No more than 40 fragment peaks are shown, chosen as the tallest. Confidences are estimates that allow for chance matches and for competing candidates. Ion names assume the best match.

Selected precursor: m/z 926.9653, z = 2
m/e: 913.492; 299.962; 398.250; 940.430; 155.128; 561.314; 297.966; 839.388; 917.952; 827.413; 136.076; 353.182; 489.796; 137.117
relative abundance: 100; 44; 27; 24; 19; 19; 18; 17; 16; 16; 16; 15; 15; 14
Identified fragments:
- imm(Y), 136.076
- y1-H2O, 137.117
- y1, 155.128
- int PPSA, 353.182
- y4, 398.250
- y5, 561.314
- b8, 839.388
- y9, 913.492
- precursor-H2O^2+, 917.952
- b9, 940.430
Ranking:
  LSLEGDHSTPPSAYGSVK(+8.01) (confidence 90%)
Chemical formula: C74[13C]6H125N19[15N]2O29; Matched intensity: 74%; Cleavages seen: 5 of 17; Measured neutral mass: 1851.916 Da

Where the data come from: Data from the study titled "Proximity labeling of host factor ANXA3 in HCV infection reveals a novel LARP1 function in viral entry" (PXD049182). Experimental condition: organism: Homo sapiens; hepatitis C virus; strain: Huh7.5; material: cell lysate streptavidin pull-down; extract: biotinylated proteins, streptavidin enrichment, in-gel trypsin digest. The proteins were cleaved with trypsin. MS/MS on Q Exactive, fragmentation by HCD.